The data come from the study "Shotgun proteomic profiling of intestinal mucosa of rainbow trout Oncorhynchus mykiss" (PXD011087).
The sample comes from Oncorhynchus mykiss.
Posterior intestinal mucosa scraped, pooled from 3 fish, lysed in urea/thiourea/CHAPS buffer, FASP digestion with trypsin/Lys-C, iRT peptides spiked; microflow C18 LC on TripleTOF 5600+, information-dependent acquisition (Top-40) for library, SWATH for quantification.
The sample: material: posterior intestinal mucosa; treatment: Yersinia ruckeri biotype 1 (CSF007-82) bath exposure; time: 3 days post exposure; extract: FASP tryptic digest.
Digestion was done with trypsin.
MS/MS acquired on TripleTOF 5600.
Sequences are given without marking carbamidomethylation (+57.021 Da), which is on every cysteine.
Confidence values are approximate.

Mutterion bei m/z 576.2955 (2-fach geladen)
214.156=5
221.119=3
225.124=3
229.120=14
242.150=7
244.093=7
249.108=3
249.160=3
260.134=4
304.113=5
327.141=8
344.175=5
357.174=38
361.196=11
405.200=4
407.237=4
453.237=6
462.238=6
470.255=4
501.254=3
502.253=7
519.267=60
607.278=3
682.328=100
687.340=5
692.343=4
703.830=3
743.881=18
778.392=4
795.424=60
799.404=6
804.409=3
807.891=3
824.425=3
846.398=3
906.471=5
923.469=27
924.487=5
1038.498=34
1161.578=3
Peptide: LDQLYGTWR (confidence 99%)
Elemental formula: C53H78N14O15; Calculated mass: 1150.5771 Da; Bonds covered: 7 of 8
Annotation: 229.120: b2, 242.150: internal QL, 244.093: internal DQ, 260.134: y4^2, 344.175: y2-17, 357.174: b3, 361.196: y2, 453.237: b4-17, 462.238: y3, 470.255: b4, 501.254: y4-18, 519.267: y4, 682.328: y5, 778.392: y6-17, 795.424: y6, 923.469: y7, 1038.498: y8